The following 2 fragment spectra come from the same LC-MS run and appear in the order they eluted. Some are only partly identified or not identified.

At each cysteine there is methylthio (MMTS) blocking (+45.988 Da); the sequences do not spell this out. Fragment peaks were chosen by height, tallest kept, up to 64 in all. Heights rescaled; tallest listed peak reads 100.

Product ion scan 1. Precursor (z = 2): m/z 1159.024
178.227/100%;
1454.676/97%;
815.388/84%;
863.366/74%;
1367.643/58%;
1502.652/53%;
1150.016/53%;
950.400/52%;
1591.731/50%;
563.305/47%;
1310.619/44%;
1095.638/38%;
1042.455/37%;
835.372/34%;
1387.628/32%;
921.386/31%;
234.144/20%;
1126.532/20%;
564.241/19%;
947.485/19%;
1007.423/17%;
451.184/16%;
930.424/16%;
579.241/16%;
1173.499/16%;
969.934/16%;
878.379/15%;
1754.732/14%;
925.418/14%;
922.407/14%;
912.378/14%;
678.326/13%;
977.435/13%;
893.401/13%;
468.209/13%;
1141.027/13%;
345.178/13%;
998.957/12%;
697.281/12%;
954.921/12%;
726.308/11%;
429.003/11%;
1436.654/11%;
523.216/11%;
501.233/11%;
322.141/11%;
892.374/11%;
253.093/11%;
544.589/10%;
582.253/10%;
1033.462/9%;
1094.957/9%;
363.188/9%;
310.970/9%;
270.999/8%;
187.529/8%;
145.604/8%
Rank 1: TGYEQFHSGPSPVDHDSLESK
Estimated confidence: almost certain, 99%
Close rivals: nothing close
Calculated monoisotopic mass: 2316.0295 Da
From protein: Nuclear receptor corepressor 1 (Ncor1, Q5RIM6)
Location: 88-108
What each peak is:
178.227/100% "?";
1454.676/97% "y14";
815.388/84% "y7";
863.366/74% "b7";
1367.643/58% "y13";
1502.652/53% "b14";
1150.016/53% "prec-H2O++";
950.400/52% "b8";
1591.731/50% "y15";
563.305/47% "y5";
1310.619/44% "y12";
1095.638/38% "?";
1042.455/37% "b19++";
835.372/34% "a7";
1387.628/32% "b13";
921.386/31% "b17++";
234.144/20% "y2";
1126.532/20% "y10";
564.241/19% "internal-PVDHD";
947.485/19% "?";
1007.423/17% "b9";
451.184/16% "b4";
930.424/16% "y8";
579.241/16% "b5";
1173.499/16% "b11-H2O";
969.934/16% "?";
878.379/15% "?";
1754.732/14% "b16";
925.418/14% "y17-NH3++";
922.407/14% "a8";
912.378/14% "b17-H2O++";
678.326/13% "y6";
977.435/13% "?";
893.401/13% "?";
468.209/13% "?";
1141.027/13% "?";
345.178/13% "y3-H2O";
998.957/12% "?";
697.281/12% "?";
954.921/12% "?";
726.308/11% "b6";
429.003/11% "?";
1436.654/11% "y14-H2O";
523.216/11% "?";
501.233/11% "?";
322.141/11% "b3";
892.374/11% "?";
253.093/11% "internal-DH";
544.589/10% "?";
582.253/10% "?";
1033.462/9% "?";
1094.957/9% "?";
363.188/9% "y3";
310.970/9% "?";
270.999/8% "?";
187.529/8% "?";
145.604/8% "?"

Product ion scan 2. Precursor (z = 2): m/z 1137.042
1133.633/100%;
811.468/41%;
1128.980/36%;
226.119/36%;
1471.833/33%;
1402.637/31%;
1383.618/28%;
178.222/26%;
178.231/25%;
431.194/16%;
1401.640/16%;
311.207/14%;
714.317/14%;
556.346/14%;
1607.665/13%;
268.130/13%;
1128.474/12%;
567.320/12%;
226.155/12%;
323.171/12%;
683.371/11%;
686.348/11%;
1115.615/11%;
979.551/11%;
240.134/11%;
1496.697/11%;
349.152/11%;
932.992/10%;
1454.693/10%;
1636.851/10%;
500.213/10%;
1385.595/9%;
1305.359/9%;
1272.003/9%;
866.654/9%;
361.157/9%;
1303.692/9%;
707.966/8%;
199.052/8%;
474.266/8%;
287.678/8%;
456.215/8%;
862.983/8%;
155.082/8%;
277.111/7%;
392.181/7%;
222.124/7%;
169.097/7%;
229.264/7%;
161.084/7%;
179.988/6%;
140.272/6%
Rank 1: DLYANTVLSGGTTMYPDIADR
Estimated confidence: more likely than not, 70%
Close rivals: nothing close
What each peak is:
1133.633/100% "?";
811.468/41% "?";
1128.980/36% "?";
226.119/36% "?";
1471.833/33% "?";
1402.637/31% "?";
1383.618/28% "y13";
178.222/26% "?";
178.231/25% "?";
431.194/16% "?";
1401.640/16% "?";
311.207/14% "?";
714.317/14% "?";
556.346/14% "?";
1607.665/13% "?";
268.130/13% "?";
1128.474/12% "?";
567.320/12% "?";
226.155/12% "?";
323.171/12% "?";
683.371/11% "?";
686.348/11% "y6";
1115.615/11% "?";
979.551/11% "?";
240.134/11% "?";
1496.697/11% "y14";
349.152/11% "?";
932.992/10% "?";
1454.693/10% "?";
1636.851/10% "?";
500.213/10% "?";
1385.595/9% "?";
1305.359/9% "?";
1272.003/9% "?";
866.654/9% "?";
361.157/9% "?";
1303.692/9% "?";
707.966/8% "?";
199.052/8% "?";
474.266/8% "y4";
287.678/8% "?";
456.215/8% "?";
862.983/8% "?";
155.082/8% "?";
277.111/7% "?";
392.181/7% "b3";
222.124/7% "?";
169.097/7% "?";
229.264/7% "?";
161.084/7% "?";
179.988/6% "?";
140.272/6% "?"

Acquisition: The sample is from Mus musculus. Recorded for this sample: strain: TSGFP trophoblast stem cell line; material: trophoblast stem cells; genotype: Tbl1x-3xFlag overexpression; treatment: PD0325901; dose: 3 µM; extract: anti-FLAG co-immunoprecipitation of nuclear extract, on-bead digest; method: Orbitrap Fusion Lumos. Proteins were cut into peptides with trypsin. Fragmented by HCD.